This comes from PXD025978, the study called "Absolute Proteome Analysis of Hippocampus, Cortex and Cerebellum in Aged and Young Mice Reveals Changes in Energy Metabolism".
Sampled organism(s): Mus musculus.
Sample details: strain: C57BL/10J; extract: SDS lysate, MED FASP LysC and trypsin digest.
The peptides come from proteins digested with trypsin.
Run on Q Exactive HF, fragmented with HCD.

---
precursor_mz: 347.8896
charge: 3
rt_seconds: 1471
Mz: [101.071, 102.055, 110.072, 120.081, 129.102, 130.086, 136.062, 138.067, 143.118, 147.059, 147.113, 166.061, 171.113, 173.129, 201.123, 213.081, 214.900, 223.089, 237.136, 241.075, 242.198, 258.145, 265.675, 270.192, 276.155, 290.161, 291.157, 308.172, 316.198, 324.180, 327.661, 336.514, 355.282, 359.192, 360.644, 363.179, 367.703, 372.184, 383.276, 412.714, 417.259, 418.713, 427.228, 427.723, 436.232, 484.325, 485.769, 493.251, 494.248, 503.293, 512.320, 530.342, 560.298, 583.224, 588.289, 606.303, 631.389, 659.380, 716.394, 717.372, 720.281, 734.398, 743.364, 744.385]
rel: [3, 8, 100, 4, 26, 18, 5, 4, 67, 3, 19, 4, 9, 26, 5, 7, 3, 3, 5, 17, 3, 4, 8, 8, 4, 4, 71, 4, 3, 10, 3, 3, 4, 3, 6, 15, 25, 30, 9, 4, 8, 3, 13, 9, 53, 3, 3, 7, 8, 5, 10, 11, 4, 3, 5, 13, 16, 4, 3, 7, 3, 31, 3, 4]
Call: RILELNRK (0.90)
Matched intensity: 18% | Backbone bonds with an ion: 5 of 7 | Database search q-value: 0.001 | From protein: Superkiller complex protein 3 (Skic3, F8VPK0) | Position in protein: 1552-1559 | Organism: Mus musculus | Residues the ladder does not order: R1-I2, N6-R7
Fragment assignments: 102.06 [imm E], 129.10 [y1-H2O], 130.09 [y1-NH3], 147.11 [y1], 242.20 [a2], 265.68 [y4^2+], 270.19 [b2], 355.28 [a3], 383.28 [b3], 417.26 [y3], 484.33 [a4], 512.32 [b4], 530.34 [y4], 659.38 [y5]